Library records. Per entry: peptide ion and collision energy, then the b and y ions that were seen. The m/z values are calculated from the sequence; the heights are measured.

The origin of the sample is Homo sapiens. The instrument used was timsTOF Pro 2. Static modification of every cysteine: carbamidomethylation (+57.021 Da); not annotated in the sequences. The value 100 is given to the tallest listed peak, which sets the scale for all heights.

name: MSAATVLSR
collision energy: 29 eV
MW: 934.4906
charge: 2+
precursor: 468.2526
|Product m/z|RA|label|
|:-:|:-:|:-:|
|262.151|42|y2|
|290.117|35|b3|
|375.235|100|y3|
|474.303|82|y4|
|575.351|93|y5|
|646.388|81|y6|
|717.425|68|y7|
|804.457|78|y8|

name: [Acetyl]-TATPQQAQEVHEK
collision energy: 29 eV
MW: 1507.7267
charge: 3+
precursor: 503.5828
|Product m/z|RA|label|
|:-:|:-:|:-:|
|597.299|95|y10++|
|647.823|95|y11++|
|769.384|96|y6|
|840.421|100|y7|

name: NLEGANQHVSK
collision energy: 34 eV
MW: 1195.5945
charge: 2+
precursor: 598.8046
|Product m/z|RA|label|
|:-:|:-:|:-:|
|357.177|83|b3|
|470.272|37|y4|
|598.331|54|y5|
|599.278|90|b6|
|712.374|79|y6|
|727.337|37|b7|
|783.411|51|y7|
|840.432|100|y8|
|864.396|67|b8|
|963.464|40|b9|
|969.475|63|y9|

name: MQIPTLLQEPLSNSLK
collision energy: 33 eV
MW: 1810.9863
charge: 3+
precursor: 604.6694
|Product m/z|RA|label|
|:-:|:-:|:-:|
|260.106|66|b2|
|379.724|100|y7++|
|508.275|73|y9++|
|548.304|74|y5|
|571.291|70|b5|
|661.388|63|y6|
|684.375|24|b6|
|720.409|85|y13++|
|758.441|34|y7|
|797.459|53|b7|
|887.483|22|y8|

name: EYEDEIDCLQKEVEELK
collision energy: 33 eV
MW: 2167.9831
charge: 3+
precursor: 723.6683
|Product m/z|RA|label|
|:-:|:-:|:-:|
|260.197|50|y2|
|389.239|55|y3|
|422.156|32|b3|
|437.748|75|y7++|
|518.282|78|y4|
|617.350|22|y5|
|638.334|76|y10++|
|666.225|24|b5|
|695.848|62|y11++|
|746.393|34|y6|
|752.390|46|y12++|
|816.911|62|y13++|
|874.425|65|y14++|
|874.488|14|y7|
|938.946|100|y15++|
|1002.547|39|y8|
|1020.478|27|y16++|
|1054.367|27|b8|

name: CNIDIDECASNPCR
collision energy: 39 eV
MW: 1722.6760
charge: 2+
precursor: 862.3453
|Product m/z|RA|label|
|:-:|:-:|:-:|
|275.081|60|b2|
|388.165|82|b3|
|432.202|78|y3|
|503.192|80|b4|
|546.245|95|y4|
|616.276|100|b5|
|633.277|79|y5|
|704.314|84|y6|
|731.303|12|b6|
|860.345|60|b7|
|864.345|63|y7|
|993.388|79|y8|
|1020.376|43|b8|
|1091.413|58|b9|
|1108.415|62|y9|
|1221.499|59|y10|
|1336.526|18|y11|

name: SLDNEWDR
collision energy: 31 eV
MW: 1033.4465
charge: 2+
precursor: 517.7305
|Product m/z|RA|label|
|:-:|:-:|:-:|
|476.225|100|y3|
|605.268|47|y4|
|719.311|87|y5|
|834.338|46|y6|
|860.342|26|b7|
|947.422|85|y7|

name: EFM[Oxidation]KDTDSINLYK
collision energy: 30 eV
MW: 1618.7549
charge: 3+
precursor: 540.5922
|Product m/z|RA|label|
|:-:|:-:|:-:|
|310.176|54|y2|
|423.260|48|y3|
|477.251|45|y8++|
|537.303|100|y4|
|598.812|22|y10++|
|650.387|50|y5|
|737.419|41|y6|
|852.446|49|y7|

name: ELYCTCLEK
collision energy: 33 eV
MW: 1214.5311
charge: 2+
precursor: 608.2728
|Product m/z|RA|label|
|:-:|:-:|:-:|
|243.134|83|b2|
|276.155|43|y2|
|389.239|76|y3|
|406.197|46|b3|
|549.270|82|y4|
|650.318|79|y5|
|810.348|100|y6|
|827.306|74|b6|
|973.412|47|y7|
|1086.496|79|y8|

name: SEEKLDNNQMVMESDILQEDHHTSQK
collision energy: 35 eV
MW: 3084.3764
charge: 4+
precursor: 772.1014
|Product m/z|RA|label|
|:-:|:-:|:-:|
|362.203|32|y3|
|463.251|61|y4|
|465.712|68|b8++|
|474.219|100|b4|
|529.741|43|b9++|
|587.304|50|b5|
|595.261|42|b10++|
|600.310|92|y5|
|644.796|52|b11++|
|702.330|46|b6|
|725.850|37|y12++|
|737.369|46|y6|
|769.366|29|y13++|
|816.373|29|b7|
|818.353|22|b14++|
|833.887|43|y14++|
|852.396|26|y7|
|875.867|46|b15++|
|899.407|75|y15++|
|930.416|61|b8|
|948.941|12|y16++|
|981.438|21|y8|
|1014.462|45|y17++|
|1058.475|45|b9|
|1109.497|47|y9|
|1189.515|18|b10|
|1288.584|22|b11|
|1335.665|33|y11|

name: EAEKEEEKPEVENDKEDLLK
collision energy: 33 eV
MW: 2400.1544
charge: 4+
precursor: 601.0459
|Product m/z|RA|label|
|:-:|:-:|:-:|
|430.740|100|y7++|
|487.761|30|y8++|
|552.283|60|y9++|
|587.267|60|b5|
|601.817|77|y10++|
|617.350|48|y5|
|666.338|83|y11++|
|714.864|57|y12++|
|716.310|64|b6|
|745.445|29|y6|
|845.352|57|b7|
|860.472|89|y7|
|972.476|44|y16++|
|973.447|81|b8|
|974.515|43|y8|
|1071.490|57|b18++|
|1103.558|38|y9|
|1202.626|34|y10|

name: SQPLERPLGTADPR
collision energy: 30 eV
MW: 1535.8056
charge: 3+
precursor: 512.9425
|Product m/z|RA|label|
|:-:|:-:|:-:|
|272.172|100|y2|
|458.236|23|y4|
|556.296|33|y10++|
|661.365|44|y12++|
|711.378|35|b6|
|729.389|24|y7|
|826.442|34|y8|